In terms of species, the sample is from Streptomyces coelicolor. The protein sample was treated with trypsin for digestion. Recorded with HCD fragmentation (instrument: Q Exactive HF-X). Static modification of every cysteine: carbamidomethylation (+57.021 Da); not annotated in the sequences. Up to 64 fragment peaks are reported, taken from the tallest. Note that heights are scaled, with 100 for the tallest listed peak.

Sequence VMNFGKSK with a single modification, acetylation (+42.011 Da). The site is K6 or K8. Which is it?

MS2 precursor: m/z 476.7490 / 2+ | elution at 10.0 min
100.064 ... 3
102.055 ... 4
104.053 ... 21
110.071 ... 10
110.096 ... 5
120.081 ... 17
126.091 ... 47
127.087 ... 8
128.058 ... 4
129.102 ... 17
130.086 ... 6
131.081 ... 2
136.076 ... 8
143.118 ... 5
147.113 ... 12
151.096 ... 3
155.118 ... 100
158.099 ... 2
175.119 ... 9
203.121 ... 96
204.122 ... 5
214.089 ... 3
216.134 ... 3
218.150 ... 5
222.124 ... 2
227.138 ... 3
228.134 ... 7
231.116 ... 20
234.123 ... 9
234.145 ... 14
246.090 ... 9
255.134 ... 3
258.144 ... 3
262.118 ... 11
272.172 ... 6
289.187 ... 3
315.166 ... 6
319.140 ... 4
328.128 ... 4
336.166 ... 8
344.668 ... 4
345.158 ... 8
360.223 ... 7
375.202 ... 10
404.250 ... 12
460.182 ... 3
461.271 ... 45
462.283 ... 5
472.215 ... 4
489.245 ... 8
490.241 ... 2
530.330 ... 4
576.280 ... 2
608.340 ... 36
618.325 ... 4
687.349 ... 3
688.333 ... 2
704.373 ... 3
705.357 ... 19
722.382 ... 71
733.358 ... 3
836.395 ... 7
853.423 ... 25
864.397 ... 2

The site of modification is K6; the peptide is VMNFGK[Acetyl]SK. Ion(s) y1 at 147.113 and y2 at 234.145: match for K6, no match for K8.

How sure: firm, 99%
Assigned peaks:
  104.053 Imm-M
  120.081 Imm-F
  126.091 Imm-K(ac)-NH3
  129.102 y1-H2O
  130.086 y1-NH3
  143.118 Imm-K(ac)
  147.113 y1
  203.121 a2
  216.134 y2-H2O
  228.134 int(GK[Acetyl])
  231.116 b2
  234.123 int(NF-CO)
  234.145 y2
  246.090 int(MN)
  258.144 int(K[Acetyl]S)
  262.118 int(NF)
  315.166 int(GK[Acetyl]S)
  319.140 int(NFG)
  345.158 b3
  375.202 int(FGK[Acetyl])
  404.250 y3
  461.271 y4
  489.245 int(NFGK[Acetyl])
  608.340 y5
  704.373 y6-H2O
  705.357 y6-NH3
  722.382 y6
  836.395 y7-NH3
  853.423 y7